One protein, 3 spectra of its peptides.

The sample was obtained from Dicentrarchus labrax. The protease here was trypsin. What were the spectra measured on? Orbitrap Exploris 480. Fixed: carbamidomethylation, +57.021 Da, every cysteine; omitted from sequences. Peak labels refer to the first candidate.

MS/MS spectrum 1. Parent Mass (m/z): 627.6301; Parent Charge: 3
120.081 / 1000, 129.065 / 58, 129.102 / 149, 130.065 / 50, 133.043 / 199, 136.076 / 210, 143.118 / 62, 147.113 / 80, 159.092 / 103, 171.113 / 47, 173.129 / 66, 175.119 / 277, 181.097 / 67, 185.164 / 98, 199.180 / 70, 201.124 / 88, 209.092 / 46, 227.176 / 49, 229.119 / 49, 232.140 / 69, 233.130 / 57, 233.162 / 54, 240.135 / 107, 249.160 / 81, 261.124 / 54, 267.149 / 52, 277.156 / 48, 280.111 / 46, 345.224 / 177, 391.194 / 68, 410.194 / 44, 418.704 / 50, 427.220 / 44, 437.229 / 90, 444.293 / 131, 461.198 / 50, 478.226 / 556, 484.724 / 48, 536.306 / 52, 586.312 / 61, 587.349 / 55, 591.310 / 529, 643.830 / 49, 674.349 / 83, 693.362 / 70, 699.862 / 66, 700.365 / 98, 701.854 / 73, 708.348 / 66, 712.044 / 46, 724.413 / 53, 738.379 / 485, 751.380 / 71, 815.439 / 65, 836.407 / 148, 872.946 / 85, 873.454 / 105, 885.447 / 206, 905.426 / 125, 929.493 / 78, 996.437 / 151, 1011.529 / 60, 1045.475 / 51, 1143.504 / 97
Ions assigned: 175.12 = y1 +R, 391.19 = y3 +TD, 478.23 = y4 +S, 591.31 = y5 +L, 738.38 = y6 +F, 885.45 = y7 +F, 1045.48 = y8 +C, 437.23 = b3 +WLH, 708.35 = b6 +VGD, 836.41 = b7 +Q, 418.70 = b7++, 996.44 = b8 +C, 1143.50 = b9 +F, 461.20 = y4-NH3, 410.19 = b7-NH3++, 173.13 = internal LS-CO, 201.12 = internal LS, 120.08 = imm(F), 133.04 = imm(C(cam)), 159.09 = imm(W)
Ranked matches:
1. WLHVGDQCFFLSTDR - secure, 99%

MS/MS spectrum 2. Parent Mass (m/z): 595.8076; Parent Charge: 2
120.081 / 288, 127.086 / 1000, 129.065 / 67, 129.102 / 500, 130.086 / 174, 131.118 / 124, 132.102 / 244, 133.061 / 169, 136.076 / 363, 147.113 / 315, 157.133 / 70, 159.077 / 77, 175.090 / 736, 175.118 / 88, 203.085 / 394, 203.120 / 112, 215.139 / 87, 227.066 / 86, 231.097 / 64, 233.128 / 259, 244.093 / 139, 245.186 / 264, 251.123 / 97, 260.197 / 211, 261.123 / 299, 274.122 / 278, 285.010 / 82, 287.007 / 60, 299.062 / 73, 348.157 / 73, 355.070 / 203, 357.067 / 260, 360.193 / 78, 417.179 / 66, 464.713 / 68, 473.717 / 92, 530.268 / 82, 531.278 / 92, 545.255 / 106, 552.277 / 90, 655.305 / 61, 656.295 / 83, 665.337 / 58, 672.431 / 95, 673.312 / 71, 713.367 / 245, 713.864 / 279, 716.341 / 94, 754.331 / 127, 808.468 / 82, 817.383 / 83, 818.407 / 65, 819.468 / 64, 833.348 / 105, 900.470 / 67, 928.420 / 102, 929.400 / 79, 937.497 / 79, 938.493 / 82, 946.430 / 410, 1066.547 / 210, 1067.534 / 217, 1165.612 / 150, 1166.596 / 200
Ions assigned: 132.10 = y1 +L, 245.19 = y2 +L, 274.12 = b2 +IC, 530.27 = b4 +QK, 716.34 = b6 +DA, 817.38 = b7 +T, 946.43 = b8 +E, 473.72 = b8++, 900.47 = y8-NH3, 928.42 = b8-H2O, 929.40 = b8-NH3, 464.71 = b8-H2O++
Ranked matches:
1. ICQKDATELL - secure, 99%

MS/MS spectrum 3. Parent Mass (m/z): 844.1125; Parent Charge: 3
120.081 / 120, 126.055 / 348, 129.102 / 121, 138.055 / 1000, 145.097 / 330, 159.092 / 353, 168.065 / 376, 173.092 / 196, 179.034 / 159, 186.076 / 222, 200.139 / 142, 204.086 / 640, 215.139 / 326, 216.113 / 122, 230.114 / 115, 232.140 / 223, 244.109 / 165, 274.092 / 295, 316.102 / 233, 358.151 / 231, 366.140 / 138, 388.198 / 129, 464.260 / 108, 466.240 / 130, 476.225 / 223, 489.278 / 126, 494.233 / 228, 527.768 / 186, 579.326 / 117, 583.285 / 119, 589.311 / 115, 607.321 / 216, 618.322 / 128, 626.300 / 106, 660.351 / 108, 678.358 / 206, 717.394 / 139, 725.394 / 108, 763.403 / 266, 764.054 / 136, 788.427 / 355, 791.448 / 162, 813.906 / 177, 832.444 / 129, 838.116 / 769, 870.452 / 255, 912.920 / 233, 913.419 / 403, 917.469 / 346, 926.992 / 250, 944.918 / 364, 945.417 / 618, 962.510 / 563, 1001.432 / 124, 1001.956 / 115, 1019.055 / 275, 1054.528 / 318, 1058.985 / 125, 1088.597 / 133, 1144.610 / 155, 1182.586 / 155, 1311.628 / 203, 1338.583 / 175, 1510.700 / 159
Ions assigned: 232.14 = y2 +GR, 489.28 = y4 +KE, 618.32 = y5 +E, 717.39 = y6 +V, 788.43 = y7 +A, 917.47 = y8 +E, 1054.53 = y9 +H, 527.77 = y9++, 1182.59 = y10 +Q, 1311.63 = y11 +E, 813.91 = y14++ +TTI, 870.45 = y15++ +L, 926.99 = y16++ +I, 962.51 = y17++ +A, 1019.06 = y18++ +L, 1144.61 = y21++ +GGH, 763.40 = y21+++, 494.23 = b5, 607.32 = b6 +L, 678.36 = b7 +A, 791.45 = b8 +I, 583.29 = y10-NH3++, 476.23 = b5-H2O, 589.31 = b6-H2O, 660.35 = b7-H2O, 215.14 = a2, 466.24 = a5, 579.33 = a6, 838.12 = precursor-H2O+++
Ranked matches:
1. EIGGHLAILTTIEQHEAVEKEGR - secure, 99%

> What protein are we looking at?
C-type lectin domain-containing protein (LOC127366840, A0A8C4DX03).

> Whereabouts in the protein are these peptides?
WLHVGDQCFFLSTDR (80-94), EIGGHLAILTTIEQHEAVEKEGR (106-128), ICQKDATELL (205-214).

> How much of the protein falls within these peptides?
The peptides cover 48 of the 214 residues, i.e. 22%.